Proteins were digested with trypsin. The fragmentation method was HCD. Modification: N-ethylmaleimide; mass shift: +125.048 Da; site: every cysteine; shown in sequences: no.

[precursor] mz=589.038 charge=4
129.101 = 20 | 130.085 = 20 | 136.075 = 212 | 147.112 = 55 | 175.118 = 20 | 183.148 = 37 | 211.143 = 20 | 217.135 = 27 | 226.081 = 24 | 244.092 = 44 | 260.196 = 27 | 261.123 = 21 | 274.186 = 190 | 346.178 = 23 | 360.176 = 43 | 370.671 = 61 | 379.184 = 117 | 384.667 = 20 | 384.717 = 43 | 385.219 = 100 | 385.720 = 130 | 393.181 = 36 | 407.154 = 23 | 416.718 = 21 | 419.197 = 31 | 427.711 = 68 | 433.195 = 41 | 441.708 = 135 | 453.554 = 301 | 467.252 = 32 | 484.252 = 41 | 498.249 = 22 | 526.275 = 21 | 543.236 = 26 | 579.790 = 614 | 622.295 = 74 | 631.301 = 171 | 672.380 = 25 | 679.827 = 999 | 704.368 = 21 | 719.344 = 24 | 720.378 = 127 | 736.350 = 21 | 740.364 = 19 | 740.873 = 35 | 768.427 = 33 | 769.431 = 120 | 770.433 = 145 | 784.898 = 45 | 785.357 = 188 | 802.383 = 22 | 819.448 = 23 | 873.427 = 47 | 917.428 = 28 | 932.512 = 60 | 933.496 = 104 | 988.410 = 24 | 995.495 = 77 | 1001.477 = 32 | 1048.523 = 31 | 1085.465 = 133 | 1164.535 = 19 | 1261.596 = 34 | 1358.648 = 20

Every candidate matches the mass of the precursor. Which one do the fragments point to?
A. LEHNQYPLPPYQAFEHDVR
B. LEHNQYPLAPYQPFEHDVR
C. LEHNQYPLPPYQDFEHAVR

A, which is LEHNQYPLPPYQAFEHDVR. Number of matched b and y ions: 20 for A, 14 for B and 18 for C.

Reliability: very high
Peak labels: 136.075 -> imm Y, 175.118 -> y1, 183.148 -> internal PL-CO, 211.143 -> internal PL, 261.123 -> internal YP, 274.186 -> y2, 384.667 -> b6-NH3 2+, 393.181 -> b6 2+, 433.195 -> b7-NH3 2+, 441.708 -> b7 2+, 453.554 -> y11 3+, 498.249 -> b8 2+, 526.275 -> y4, 622.295 -> b5, 631.301 -> y10 2+, 679.827 -> y11 2+, 740.873 -> b12 2+, 784.898 -> y13 2+, 785.357 -> b6, 802.383 -> y6, 873.427 -> y7, 995.495 -> b8, 1001.477 -> y8, 1164.535 -> y9, 1261.596 -> y10, 1358.648 -> y11